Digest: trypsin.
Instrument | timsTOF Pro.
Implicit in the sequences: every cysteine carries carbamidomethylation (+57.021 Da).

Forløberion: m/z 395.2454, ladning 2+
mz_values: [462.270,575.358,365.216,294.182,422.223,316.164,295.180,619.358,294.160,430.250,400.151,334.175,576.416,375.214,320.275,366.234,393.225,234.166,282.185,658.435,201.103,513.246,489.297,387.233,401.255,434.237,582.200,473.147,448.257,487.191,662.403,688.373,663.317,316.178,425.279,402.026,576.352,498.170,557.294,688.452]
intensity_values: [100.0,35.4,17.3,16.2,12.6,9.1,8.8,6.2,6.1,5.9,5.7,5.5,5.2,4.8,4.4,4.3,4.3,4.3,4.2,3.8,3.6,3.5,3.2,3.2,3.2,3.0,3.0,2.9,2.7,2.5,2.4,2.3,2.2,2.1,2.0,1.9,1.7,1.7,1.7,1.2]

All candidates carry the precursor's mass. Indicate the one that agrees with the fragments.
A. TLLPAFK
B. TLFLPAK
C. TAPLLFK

TLLPAFK, option A. b and y ion matches: 6 for A, 2 for B and 2 for C.

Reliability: near certain
Explained peaks: 294.182 [y2], 365.216 [y3], 462.270 [y4], 575.358 [y5], 688.452 [y6], 425.279 [b4]